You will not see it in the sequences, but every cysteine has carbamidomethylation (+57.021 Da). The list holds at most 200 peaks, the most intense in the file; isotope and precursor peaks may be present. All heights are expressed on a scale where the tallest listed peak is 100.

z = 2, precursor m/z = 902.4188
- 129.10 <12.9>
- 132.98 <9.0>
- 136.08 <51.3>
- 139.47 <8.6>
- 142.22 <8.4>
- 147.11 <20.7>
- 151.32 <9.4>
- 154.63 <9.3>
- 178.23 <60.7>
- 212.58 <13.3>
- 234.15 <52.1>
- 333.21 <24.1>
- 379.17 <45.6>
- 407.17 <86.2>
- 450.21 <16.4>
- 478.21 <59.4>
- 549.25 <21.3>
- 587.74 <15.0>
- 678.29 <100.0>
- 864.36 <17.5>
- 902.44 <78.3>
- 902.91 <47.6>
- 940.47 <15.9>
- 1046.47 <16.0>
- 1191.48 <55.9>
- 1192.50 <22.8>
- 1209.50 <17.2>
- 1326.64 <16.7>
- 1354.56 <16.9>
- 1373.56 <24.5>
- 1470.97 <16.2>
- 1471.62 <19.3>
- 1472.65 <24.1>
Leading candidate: [Gln->pyro-Glu]-QGTHAAEWGNSSYVVSK - 0.99
Modifications: cyclisation to pyroglutamate on the N-terminus
Calculated mass: 1802.8224 Da
Intensity explained: 64%
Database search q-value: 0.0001
Protein match: carbonyl reductase (NADPH) (LOC113497934, A0A7E5VZ36)
Assigned peaks: 678.29 b7; 407.17 b4; 478.21 b5; 1191.48 b12-H2O; 234.15 y2; 136.08 imm(Y); 379.17 a4; 333.21 y3; 549.25 b6; 147.11 y1; 1471.62 b14; 864.36 b8; 1209.50 b12; 1354.56 b13-H2O; 1326.64 y12; 450.21 a5; 940.47 y9; 129.10 y1-H2O

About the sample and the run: The study covers Spodoptera frugiperda and Trichoplusia ni. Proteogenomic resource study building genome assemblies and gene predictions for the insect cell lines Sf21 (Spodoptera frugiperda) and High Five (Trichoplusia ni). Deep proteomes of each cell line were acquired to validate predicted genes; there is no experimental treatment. Experimental condition: strain: High Five; material: cells; extract: tryptic peptides, high pH reversed-phase prefractionated; method: MaxQuant Andromeda peak list, HCD FTMS. Enzymatic digestion was performed using trypsin. The software merged each recognised isotope cluster into one peak at charge 1.